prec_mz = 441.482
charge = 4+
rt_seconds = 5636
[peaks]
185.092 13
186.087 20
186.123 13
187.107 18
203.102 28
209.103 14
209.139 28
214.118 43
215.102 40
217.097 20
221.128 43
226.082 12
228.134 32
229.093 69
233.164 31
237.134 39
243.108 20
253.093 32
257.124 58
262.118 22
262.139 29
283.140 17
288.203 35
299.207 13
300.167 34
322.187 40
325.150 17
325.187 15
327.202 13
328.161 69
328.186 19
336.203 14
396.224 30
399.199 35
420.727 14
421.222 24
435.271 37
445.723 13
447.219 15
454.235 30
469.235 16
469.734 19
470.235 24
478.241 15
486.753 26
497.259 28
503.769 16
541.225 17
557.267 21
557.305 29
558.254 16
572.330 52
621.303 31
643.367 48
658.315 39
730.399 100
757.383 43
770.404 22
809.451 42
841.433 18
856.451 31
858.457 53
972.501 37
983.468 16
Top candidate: KDGEQIVHVVTSAHDK
Reliability: firm
PTMs: none
Formula: C75H123N23O26
Monoisotopic mass: 1761.9010 Da
Bonds covered: 9 of 15
Taxon: Chlorobaculum tepidum
Residues the ladder does not order: K1-Q5, I6-V7, D15-K16
Annotated peaks:
262.139,y2+ +DK
399.199,y3+ +H
470.235,y4+ +A
557.267,y5+ +S
658.315,y6+ +T
757.383,y7+ +V
856.451,y8+ +V
497.259,y9++ +H
558.254,b5+
770.404,b7+ +IV
454.235,b8++ +H
503.769,b9++ +V
283.140,b3-H2O+
541.225,b5-NH3+
445.723,b8-NH3++
336.203,internal VHV
435.271,internal VHVV

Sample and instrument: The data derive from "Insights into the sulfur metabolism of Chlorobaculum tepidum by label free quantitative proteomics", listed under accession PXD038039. The sample was obtained from Chlorobaculum tepidum TLS. Recorded for this sample: material: whole cell lysate; time: 20 hours post incubation. Protease: trypsin. These are HCD spectra.